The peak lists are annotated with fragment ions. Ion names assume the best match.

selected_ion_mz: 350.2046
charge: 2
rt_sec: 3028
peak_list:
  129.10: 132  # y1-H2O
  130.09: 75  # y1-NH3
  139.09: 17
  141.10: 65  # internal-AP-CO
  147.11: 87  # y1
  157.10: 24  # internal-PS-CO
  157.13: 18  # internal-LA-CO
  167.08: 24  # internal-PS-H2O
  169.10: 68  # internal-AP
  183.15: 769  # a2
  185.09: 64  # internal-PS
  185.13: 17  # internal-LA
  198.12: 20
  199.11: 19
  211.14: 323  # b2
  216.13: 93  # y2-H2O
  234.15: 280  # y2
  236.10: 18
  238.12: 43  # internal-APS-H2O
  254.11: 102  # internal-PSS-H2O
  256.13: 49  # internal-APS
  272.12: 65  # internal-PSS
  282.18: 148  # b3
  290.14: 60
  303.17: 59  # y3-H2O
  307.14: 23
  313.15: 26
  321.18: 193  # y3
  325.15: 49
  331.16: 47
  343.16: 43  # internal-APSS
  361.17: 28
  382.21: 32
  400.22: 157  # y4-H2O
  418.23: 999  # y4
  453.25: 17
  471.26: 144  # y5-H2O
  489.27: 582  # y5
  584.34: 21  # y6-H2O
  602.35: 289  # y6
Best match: PLAPSSK - 99%
Chemical formula: C31H54N8O10; Calculated mass: 698.3963 Da; Intensity explained: 93%

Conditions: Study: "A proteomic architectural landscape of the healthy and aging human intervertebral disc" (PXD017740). The sample was obtained from Homo sapiens. Sample conditions: material: intervertebral disc; extract: 4M guanidine hydrochloride extract, tryptic peptides; fraction: high pH reversed-phase fraction 2. Proteolysis: trypsin. Fragment spectra were generated by HCD and measured on Orbitrap Fusion Lumos.